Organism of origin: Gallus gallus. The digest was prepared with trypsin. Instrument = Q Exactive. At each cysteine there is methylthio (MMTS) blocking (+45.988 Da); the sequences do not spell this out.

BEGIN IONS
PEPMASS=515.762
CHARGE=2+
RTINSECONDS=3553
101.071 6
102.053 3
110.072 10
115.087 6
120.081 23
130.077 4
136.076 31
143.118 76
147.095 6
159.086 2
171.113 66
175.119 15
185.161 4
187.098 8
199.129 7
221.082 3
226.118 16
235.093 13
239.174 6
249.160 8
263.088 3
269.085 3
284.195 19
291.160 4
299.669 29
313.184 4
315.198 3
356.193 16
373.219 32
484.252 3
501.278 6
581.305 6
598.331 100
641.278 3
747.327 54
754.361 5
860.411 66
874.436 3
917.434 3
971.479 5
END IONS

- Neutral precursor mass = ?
  M = (m/z − 1.00728) × 2 = 1029.509 Da.

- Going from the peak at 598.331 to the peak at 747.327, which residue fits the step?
  Gap of 148.996 observed, consistent with residue mass 148.997 for cysteine (C) with methylthio (MMTS) blocking.

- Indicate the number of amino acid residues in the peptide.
  The peptide has 9 residues.

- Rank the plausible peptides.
  AVLCPQPTR (prob. 99%)

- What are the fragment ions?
  y5+ 598.331 | a2+ 143.118 | b2+ 171.113 | y7+ 860.411 | y6+ 747.327 | y3+ 373.219 | y5++ 299.669 | b3+ 284.195 | PQ internal 226.118 | y3-NH3+ 356.193 | y1+ 175.119 | LC-CO internal 235.093 | imm(Q) 101.071 | y4+ 501.278 | y5-NH3+ 581.305 | LC internal 263.088 | y4-NH3+ 484.252 | b6-NH3+ 641.278

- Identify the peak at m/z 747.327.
  The annotation at m/z 747.327 is y6+, which stands for the last 6 residues (CPQPTR), charge 1+.

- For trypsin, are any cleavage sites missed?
  No missed sites.

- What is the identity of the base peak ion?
  m/z 598.331 is due to y5+, that is, the last 5 residues (PQPTR), charge 1+.